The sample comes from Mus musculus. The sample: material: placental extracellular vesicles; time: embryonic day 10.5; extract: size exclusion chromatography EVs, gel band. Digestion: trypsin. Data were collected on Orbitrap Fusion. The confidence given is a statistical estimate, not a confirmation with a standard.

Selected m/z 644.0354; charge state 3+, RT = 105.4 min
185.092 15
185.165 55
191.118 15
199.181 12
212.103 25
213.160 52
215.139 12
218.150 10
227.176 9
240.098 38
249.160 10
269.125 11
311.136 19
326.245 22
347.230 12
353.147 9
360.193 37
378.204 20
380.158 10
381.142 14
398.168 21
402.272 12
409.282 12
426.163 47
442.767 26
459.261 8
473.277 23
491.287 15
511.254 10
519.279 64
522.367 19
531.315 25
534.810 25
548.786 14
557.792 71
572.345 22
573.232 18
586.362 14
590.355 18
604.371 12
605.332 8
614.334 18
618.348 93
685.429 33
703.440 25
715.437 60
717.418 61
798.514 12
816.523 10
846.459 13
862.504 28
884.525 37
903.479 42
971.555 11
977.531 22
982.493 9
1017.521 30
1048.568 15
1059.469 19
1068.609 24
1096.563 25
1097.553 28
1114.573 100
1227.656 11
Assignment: LVLYTILPNGEVVGDTVK, probability 99%
Molecular formula: C89H148N20O27
Error: +1.1 ppm
Intensity explained: 62%
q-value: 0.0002
Protein: Alpha-2-macroglobulin-P (A2m, Q6GQT1)
Residues: 546-563
Measured neutral mass: 1929.084 Da
Order not shown by the fragments: L1-V2, Y4-T5, G14-D15, T16-K18
Fragment matches: 347.230 y3 | 519.279 y5 | 618.348 y6 | 717.418 y7 | 846.459 y8 | 903.479 y9 | 1017.521 y10 | 1114.573 y11 | 557.792 y11(2+) | 1227.656 y12 | 614.334 y12(2+) | 213.160 b2 | 326.245 b3 | 590.355 b5 | 703.440 b6 | 816.523 b7 | 1096.563 y11-H2O | 1097.553 y11-NH3 | 548.786 y11-H2O(2+) | 605.332 y12-H2O(2+) | 572.345 b5-H2O | 685.429 b6-H2O | 798.514 b7-H2O | 185.165 a2 | 199.181 internal IL-CO | 212.103 internal PN | 215.139 internal TI | 227.176 internal IL | 269.125 internal PNG | 360.193 internal LYT-H2O | 378.204 internal LYT | 398.168 internal PNGE | 491.287 internal LYTI